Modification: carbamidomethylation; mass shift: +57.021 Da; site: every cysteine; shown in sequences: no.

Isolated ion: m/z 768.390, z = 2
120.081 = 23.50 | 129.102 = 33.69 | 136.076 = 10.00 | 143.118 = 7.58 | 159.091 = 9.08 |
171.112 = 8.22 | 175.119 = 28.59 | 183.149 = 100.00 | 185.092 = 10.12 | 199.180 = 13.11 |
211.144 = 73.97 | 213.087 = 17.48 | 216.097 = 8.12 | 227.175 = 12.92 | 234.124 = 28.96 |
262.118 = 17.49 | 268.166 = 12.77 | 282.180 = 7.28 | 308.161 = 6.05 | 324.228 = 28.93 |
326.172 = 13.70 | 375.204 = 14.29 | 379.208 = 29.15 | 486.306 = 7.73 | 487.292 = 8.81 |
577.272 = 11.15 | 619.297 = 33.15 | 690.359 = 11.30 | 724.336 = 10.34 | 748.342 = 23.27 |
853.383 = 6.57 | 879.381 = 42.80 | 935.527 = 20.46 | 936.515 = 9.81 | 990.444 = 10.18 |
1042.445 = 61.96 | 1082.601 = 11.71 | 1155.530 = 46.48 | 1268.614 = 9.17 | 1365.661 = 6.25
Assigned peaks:
- 175.119: y(1)+ +R
- 619.297: y(6)+
- 748.342: y(7)+ +E
- 879.381: y(8)+ +M
- 1042.445: y(9)+ +Y
- 1155.530: y(10)+ +L
- 1268.614: y(11)+ +I
- 1365.661: y(12)+ +P
- 171.112: b(2)+ +VA
- 268.166: b(3)+ +P
- 143.118: a(2)+
- 282.180: int. API
- 324.228: int. PIL
- 487.292: int. PILY
- 136.076: imm(Y)
Best candidate: VAPILYMEGACGVR
How sure: 0.99
Lower-ranked matches: none
Mods: only the fixed ones
Calculated monoisotopic mass: 1534.7636 Da
Matched intensity: 40%
Backbone bonds with an ion: 8 of 13
Species: Proteus mirabilis
Precursor neutral mass: 1534.765 Da
Order not fixed by the main ion series: V1-A2, G9-V13
Probably mixed in: NFIAVHEMVDGFR (2+, m/z 767.88): b(2)+ 262.118, b(3)+ 375.204, y(3)+ 379.208, y(7)+ 853.383, y(8)+ 990.444

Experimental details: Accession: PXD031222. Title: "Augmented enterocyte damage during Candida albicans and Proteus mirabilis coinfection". The study's record names Candida albicans and Proteus mirabilis HI4320. Conditions of this sample: strain: HI4320; medium: KBM cell culture medium; treatment: none (unconditioned medium); time: 5 h. Proteins were proteolysed with trypsin. Acquired on Q Exactive HF.